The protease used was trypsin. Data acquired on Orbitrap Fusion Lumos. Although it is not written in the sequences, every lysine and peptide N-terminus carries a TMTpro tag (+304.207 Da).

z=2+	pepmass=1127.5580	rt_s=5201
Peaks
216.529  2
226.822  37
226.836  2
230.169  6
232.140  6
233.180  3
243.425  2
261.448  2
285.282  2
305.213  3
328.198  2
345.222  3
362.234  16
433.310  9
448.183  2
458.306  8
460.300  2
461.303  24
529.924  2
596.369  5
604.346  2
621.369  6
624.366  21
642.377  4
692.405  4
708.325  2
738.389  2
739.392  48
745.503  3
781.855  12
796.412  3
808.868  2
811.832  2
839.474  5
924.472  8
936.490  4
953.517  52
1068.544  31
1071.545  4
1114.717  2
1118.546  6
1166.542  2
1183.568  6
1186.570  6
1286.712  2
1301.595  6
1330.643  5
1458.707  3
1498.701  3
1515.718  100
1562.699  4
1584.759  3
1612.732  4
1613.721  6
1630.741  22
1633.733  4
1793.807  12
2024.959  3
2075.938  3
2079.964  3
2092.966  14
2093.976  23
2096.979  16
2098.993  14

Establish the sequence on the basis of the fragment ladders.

Converting the precursor at m/z 1127.5580 (2+) to neutral mass gives 2253.101 Da.

Reading the y ions from the C-terminus, with water plus a proton (19.018) as the start:
y2 232.140: +213.122 = a gap, perhaps G + R, or N + V
y3 345.222: +113.082 = L/I
y4 458.306: +113.084 = L/I
y5 621.369: +163.063 = Y
y6 692.405: +71.036 = A
y7 839.474: +147.069 = F
y8 953.517: +114.043 = N
y9 1068.544: +115.027 = D
y10 1183.568: +115.024 = D
y11 1330.643: +147.075 = F
y12 1458.707: +128.064 = Q
y13 1515.718: +57.011 = G
y14 1630.741: +115.023 = a mass that would fit D
y15 1793.807: +163.066 = Y
What remains between the final y ion and the whole peptide (MH+)? 460.30 = a gap, perhaps R, or G + V, after taking off the terminal +304.21

Reading the b ions from the N-terminus, with a proton (1.007) as the start:
b1 362.234: +361.227 = G with the terminal +304.21
b2 461.303: +99.069 = V
b3 624.366: +163.063 = Y
b4 739.392: +115.026 = a mass that would fit D
b5 796.412: +57.020 = G
b6 924.472: +128.060 = Q
b7 1071.545: +147.073 = F
b8 1186.570: +115.025 = D
b9 1301.595: +115.025 = D
b11 1562.699: +261.104 = a gap, perhaps F + N
b12 1633.733: +71.034 = A

From these steps alone: GVY[gap 115.026]GQFDDNFAYLL[gap 213.122]. I and L are not distinguished.

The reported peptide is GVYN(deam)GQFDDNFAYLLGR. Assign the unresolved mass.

N(deam) weighs 115.027, for the gap of 115.026.
GR weighs 213.123, for the gap of 213.122.
Peptide mass: 2253.103 Da (calculated).

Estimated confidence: 99%
Identified fragments:
232.140  y2
305.213  intact tag
328.198  y3-NH3
345.222  y3
362.234  b1
433.310  a2
448.183  internal N(deam)GQF
458.306  y4
461.303  b2
596.369  a3
604.346  y5-NH3
621.369  y5
624.366  b3
692.405  y6
739.392  b4
796.412  b5
839.474  y7
924.472  b6
936.490  y8-NH3
953.517  y8
1068.544  y9
1071.545  b7
1118.546  parent-H2O++
1166.542  y10-NH3
1183.568  y10
1186.570  b8
1301.595  b9
1330.643  y11
1458.707  y12
1498.701  y13-NH3
1515.718  y13
1562.699  b11
1612.732  y14-H2O
1613.721  y14-NH3
1630.741  y14
1633.733  b12
1793.807  y15